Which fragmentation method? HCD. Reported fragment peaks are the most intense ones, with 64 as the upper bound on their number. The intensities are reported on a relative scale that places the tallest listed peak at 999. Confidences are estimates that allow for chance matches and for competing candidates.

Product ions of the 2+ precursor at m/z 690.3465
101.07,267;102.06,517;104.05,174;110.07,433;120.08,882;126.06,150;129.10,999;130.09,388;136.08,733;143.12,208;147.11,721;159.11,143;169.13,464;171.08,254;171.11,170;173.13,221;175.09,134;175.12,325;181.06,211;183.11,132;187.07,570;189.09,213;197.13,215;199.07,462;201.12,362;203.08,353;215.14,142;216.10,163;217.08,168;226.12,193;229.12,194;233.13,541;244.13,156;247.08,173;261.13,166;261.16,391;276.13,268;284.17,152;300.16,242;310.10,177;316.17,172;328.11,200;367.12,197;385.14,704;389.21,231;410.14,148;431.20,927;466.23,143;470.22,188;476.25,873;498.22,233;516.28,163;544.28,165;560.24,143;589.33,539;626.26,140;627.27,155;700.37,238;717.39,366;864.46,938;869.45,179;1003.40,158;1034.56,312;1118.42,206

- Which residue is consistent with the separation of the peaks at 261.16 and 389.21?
  A difference of 128.05 is observed; it matches glutamine (Q), residue mass 128.06.

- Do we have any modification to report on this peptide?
  No, none to report.

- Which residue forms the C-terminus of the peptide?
  That is lysine (K).

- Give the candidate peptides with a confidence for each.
  1. ESEGLFQISQNK - 0.99

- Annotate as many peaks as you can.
  y1 +K (147.11) | y2 +N (261.16) | y3 +Q (389.21) | y4 +S (476.25) | y5 +I (589.33) | y6 +Q (717.39) | y7 +F (864.46) | y9 +GL (1034.56) | b2 +ES (217.08) | y1-H2O (129.10) | y1-NH3 (130.09) | y2-NH3 (244.13) | y6-NH3 (700.37) | b2-H2O (199.07) | b3-H2O (328.11) | b4-H2O (385.14) | b5-H2O (498.22) | a1 (102.06) | a2 (189.09) | int. GL-CO (143.12) | int. GL (171.11) | int. IS-CO (173.13) | int. IS-H2O (183.11) | int. EG (187.07) | int. IS (201.12) | int. SQ (216.10) | int. FQ (276.13) | int. EGL (300.16) | imm. Q (101.07) | imm. F (120.08)